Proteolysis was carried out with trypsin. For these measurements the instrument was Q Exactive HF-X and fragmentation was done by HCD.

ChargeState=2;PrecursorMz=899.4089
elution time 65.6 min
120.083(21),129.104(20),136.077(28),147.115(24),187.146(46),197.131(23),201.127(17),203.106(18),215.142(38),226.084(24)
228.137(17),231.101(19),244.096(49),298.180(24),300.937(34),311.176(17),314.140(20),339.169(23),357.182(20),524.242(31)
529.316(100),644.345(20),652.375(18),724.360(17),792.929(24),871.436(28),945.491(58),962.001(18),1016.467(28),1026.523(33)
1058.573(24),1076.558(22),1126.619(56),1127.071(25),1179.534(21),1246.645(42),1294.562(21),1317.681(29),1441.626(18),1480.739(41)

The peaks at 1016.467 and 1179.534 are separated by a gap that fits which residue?
Measured gap 163.067 versus residue mass 163.063: a match to tyrosine (Y).

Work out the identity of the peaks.
immonium F 120.083, y1-H2O 129.104, immonium Y 136.077, y1 147.115, b2-H2O 226.084, b2 244.096, b3-H2O 339.169, b3 357.182, y4 524.242, y6 724.360, y8 1016.467, y9 1179.534, y10 1294.562, y11 1441.626

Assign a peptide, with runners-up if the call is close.
#1 ENLFDYYESIFDDK [0.99]
Probably co-isolated: LTTETVETDLIYAGMIGMIDPERK [z=3] - b2 215.142, y4 529.316, y5 644.345, y8 945.491, y9 1058.573, y11 1246.645, y12 1317.681, y13 1480.739